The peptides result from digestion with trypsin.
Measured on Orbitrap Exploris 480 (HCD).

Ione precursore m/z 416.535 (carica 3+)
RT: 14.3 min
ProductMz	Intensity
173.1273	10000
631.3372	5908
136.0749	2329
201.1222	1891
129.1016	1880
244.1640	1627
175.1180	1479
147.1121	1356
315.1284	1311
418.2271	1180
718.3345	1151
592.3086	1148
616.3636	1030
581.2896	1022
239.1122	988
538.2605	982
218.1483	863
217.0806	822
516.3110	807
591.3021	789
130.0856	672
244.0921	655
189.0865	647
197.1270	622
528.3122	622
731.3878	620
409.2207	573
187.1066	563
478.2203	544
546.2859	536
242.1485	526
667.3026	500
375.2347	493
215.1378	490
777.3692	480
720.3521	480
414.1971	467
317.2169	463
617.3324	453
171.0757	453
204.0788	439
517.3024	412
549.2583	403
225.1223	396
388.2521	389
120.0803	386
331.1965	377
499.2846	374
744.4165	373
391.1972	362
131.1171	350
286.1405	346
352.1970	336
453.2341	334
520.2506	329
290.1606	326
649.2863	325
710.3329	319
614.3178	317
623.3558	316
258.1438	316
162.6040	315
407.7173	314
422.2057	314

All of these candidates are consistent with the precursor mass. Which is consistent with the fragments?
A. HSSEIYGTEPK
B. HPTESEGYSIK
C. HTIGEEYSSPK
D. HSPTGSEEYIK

Best fit: C

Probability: 0.99
Ions assigned: y1 +K at 147.1121 | y2 +P at 244.1640 | y3 +S at 331.1965 | y4 +S at 418.2271 | y5 +Y at 581.2896 | y6 +E at 710.3329 | b2 +HT at 239.1122 | b3 +I at 352.1970 | b4 +G at 409.2207 | b5 +E at 538.2605 | b6 +E at 667.3026 | y1-H2O at 129.1016 | y1-NH3 at 130.0856 | b5-H2O at 520.2506 | b6-H2O at 649.2863 | imm(Y) at 136.0749